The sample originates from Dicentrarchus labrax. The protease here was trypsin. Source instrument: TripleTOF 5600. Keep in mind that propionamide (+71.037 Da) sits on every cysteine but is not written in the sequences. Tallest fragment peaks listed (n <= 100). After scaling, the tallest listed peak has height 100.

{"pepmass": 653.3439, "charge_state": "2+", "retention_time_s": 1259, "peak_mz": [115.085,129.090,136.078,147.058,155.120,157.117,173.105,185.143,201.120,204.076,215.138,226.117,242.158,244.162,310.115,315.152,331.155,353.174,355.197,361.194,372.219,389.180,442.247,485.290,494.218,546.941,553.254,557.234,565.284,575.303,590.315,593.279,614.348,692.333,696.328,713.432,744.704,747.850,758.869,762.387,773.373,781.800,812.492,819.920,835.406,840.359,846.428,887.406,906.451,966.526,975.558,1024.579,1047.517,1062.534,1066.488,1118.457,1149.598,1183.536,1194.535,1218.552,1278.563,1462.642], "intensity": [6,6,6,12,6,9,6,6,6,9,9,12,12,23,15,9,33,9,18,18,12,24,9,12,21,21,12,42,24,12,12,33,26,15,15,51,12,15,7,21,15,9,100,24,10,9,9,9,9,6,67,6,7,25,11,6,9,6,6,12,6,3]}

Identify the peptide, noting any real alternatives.
VGCYVVEIQPK, probability 0.99

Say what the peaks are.
136.078 -> Imm-Y; 226.117 -> internal QP; 244.162 -> y2; 355.197 -> y3-NH3; 372.219 -> y3; 565.284 -> a5; 575.303 -> y9^2; 593.279 -> b5; 614.348 -> y5; 692.333 -> b6; 713.432 -> y6; 812.492 -> y7; 975.558 -> y8; 1062.534 -> b9; 1149.598 -> y9

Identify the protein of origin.
Titin (A0A8P4FY84), residues 14860 to 14870.

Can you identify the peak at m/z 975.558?
The signal at m/z 975.558 corresponds to y8, namely the last 8 residues (YVVEIQPK), charge 1+.

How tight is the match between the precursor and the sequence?
Error in ppm: -5.1 (calculated m/z 653.3472).